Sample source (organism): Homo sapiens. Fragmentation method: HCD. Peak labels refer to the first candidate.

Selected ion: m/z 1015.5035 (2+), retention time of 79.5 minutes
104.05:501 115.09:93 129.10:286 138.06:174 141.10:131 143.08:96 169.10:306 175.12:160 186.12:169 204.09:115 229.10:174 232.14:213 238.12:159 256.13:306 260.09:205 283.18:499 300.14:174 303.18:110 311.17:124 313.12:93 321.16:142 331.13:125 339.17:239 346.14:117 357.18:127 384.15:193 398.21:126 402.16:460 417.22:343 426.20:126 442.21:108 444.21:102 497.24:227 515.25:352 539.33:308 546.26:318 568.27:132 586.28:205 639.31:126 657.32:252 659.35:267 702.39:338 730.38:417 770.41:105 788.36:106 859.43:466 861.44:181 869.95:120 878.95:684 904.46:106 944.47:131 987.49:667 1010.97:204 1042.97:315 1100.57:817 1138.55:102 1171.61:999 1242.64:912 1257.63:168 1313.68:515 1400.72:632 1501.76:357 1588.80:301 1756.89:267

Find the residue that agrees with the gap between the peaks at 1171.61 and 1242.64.
The residue mass of alanine (A) is 71.04, which matches the gap of 71.03.

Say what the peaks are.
{"y1": 175.12, "y2": 232.14, "y3": 303.18, "y4": 417.22, "y5": 546.26, "y6": 659.35, "y7": 730.38, "y8": 859.43, "y9": 987.49, "y10": 1100.57, "y11": 1171.61, "y12": 1242.64, "y13": 1313.68, "y14": 1400.72, "y15": 1501.76, "y16": 1588.80, "y18": 1756.89, "y18^2+": 878.95, "y19^2+": 944.47, "b2": 143.08, "b5": 442.21, "b9": 788.36, "y18-H2O^2+": 869.95, "a2": 115.09, "PA-CO internal": 141.10, "PA internal": 169.10, "MP internal": 229.10, "PAS-H2O internal": 238.12, "PAS internal": 256.13, "AMP internal": 300.14, "LEN-H2O internal": 339.17, "LEN internal": 357.18, "PASTS internal": 444.21, "PASTSA internal": 515.25, "imm(M)": 104.05}

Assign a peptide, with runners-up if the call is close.
AAMPASTSAAALQEALENAGR [very strong]

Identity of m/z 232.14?
m/z 232.14: y2, the last 2 residues (GR), charge 1+.

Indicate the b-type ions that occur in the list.
b2, b5 and b9.